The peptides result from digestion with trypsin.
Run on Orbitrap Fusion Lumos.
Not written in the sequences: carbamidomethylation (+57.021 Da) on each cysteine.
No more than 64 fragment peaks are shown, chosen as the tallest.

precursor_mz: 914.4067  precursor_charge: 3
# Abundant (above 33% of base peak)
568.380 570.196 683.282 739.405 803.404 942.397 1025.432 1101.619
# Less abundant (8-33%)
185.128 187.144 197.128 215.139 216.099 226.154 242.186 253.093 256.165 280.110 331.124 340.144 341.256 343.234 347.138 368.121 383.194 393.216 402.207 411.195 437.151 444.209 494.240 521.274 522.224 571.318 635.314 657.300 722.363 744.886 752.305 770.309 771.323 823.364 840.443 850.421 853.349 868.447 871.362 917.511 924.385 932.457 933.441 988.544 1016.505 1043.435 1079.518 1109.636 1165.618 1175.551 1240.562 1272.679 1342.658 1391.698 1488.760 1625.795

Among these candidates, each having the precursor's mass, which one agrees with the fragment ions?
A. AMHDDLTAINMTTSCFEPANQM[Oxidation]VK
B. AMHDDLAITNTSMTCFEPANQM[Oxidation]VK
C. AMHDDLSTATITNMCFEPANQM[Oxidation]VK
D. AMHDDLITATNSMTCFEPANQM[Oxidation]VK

Option C: AMHDDLSTATITNMCFEPANQM[Oxidation]VK. Count of matched b and y ions: 10 for A, 10 for B, 15 for C and 10 for D.

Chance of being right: 0.99
Annotated peaks:
- 739.405: y7-CH4SO
- 803.404: y7
- 1025.432: b10-H2O
- 683.282: b6
- 942.397: b9
- 570.196: b5
- 770.309: b7
- 1043.435: b10
- 868.447: y8-CH4SO
- 924.385: b9-H2O
- 752.305: b7-H2O
- 340.144: b3
- 187.144: internal-TI-CO
- 657.300: internal-PANQM[Oxidation]V
- 216.099: internal-TN
- 871.362: b8
- 932.457: y8
- 1079.518: y9
- 853.349: b8-H2O
- 197.128: internal-TI-H2O
- 402.207: y7++
- 521.274: y4
- 393.216: y3
- 571.318: y5-CH4SO
- 522.224: b10++
- 215.139: internal-TI
- 253.093: internal-HD
- 347.138: internal-TNM
- 635.314: y5
- 1175.551: y10-CH4SO
- 437.151: internal-CFE
- 368.121: internal-HDD